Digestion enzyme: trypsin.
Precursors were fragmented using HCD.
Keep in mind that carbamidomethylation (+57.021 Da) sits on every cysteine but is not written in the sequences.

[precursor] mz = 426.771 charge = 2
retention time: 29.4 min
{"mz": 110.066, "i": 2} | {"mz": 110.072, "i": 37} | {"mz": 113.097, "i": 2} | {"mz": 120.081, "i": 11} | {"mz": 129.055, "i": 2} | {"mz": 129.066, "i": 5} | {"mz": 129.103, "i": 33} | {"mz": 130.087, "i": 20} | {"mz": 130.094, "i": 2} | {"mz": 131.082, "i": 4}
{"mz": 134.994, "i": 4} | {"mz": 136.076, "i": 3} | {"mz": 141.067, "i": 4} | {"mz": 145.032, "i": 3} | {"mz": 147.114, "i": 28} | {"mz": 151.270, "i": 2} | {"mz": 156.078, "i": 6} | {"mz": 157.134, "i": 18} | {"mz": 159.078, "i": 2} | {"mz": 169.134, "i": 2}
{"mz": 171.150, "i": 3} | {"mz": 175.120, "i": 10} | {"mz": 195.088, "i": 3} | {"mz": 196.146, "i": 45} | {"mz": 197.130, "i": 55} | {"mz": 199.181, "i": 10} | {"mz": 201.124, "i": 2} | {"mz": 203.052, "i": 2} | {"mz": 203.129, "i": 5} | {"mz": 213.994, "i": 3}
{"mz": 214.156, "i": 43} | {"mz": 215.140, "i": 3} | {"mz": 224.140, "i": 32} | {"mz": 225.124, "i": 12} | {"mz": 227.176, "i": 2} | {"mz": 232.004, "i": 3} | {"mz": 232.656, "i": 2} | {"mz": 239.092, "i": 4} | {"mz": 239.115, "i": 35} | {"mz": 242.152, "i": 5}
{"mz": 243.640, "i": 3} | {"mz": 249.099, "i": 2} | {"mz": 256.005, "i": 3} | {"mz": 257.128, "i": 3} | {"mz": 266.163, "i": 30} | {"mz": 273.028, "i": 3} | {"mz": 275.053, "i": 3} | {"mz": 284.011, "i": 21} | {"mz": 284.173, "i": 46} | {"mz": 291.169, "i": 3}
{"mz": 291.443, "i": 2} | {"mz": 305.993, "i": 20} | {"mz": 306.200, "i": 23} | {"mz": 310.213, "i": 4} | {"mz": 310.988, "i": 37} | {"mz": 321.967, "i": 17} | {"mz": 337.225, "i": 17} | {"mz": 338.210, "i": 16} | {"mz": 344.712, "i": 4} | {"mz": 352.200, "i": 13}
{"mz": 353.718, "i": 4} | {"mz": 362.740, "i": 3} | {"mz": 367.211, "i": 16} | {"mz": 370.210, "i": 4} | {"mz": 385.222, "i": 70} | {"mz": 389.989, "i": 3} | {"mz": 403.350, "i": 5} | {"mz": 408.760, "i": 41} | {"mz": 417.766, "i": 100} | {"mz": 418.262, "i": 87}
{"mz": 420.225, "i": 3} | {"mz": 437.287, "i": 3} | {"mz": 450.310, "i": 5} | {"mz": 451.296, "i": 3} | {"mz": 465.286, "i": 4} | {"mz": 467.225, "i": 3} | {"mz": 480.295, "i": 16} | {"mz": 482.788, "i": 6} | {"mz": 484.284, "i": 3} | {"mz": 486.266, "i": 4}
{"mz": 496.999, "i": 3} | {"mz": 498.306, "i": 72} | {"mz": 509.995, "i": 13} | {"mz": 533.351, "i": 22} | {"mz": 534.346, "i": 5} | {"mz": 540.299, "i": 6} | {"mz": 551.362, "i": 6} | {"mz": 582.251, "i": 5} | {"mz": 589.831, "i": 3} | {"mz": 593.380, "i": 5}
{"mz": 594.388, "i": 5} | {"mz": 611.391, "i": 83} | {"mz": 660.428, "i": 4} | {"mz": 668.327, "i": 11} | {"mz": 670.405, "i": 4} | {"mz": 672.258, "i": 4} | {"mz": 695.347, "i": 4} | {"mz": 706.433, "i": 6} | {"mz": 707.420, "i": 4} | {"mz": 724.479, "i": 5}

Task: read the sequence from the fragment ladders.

The neutral mass calculated from the precursor m/z 426.771 and charge 2+ is 851.527 Da.

We read the y series from the C-terminus, starting from water plus a proton (19.018):
y1 147.114: +128.096 = K
y2 284.173: +137.059 = H
y3 385.222: +101.049 = T
y4 498.306: +113.084 = L/I
y5 611.391: +113.085 = L/I
y6 724.479: +113.088 = L/I
Last y -> MH+ (whole peptide): 128.06 = Q

b series, N-terminal residue first, counted from a proton (1.007):
b2 242.152: +241.145 = a gap, perhaps L/I + Q
b ion 706.433: +464.281 = an open gap
What remains between the final b ion and the whole peptide (MH+, less water)? 128.09 = K

The match is QLLLTHK (calculated mass 851.523 Da). Telling L from I takes more than these masses.

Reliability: 0.95
Assigned peaks:
m/z 110.072: H immonium
m/z 129.103: y1-H2O
m/z 130.087: y1-NH3
m/z 147.114: y1
m/z 197.130: int(LT-H2O)
m/z 199.181: int(LL-CO)
m/z 214.156: a2
m/z 215.140: int(LT)
m/z 224.140: b2-H2O
m/z 225.124: b2-NH3
m/z 227.176: int(LL)
m/z 239.115: int(TH)
m/z 242.152: b2
m/z 266.163: y2-H2O
m/z 284.173: y2
m/z 306.200: y5^2+
m/z 337.225: b3-H2O
m/z 338.210: b3-NH3
m/z 344.712: b6-H2O^2+
m/z 352.200: int(LTH)
m/z 353.718: b6^2+
m/z 362.740: y6^2+
m/z 367.211: y3-H2O
m/z 385.222: y3
m/z 417.766: prec-H2O^2+
m/z 418.262: prec-NH3^2+
m/z 450.310: b4-H2O
m/z 451.296: b4-NH3
m/z 465.286: int(LLTH)
m/z 480.295: y4-H2O
m/z 498.306: y4
m/z 551.362: b5-H2O
m/z 593.380: y5-H2O
m/z 611.391: y5
m/z 706.433: b6
m/z 724.479: y6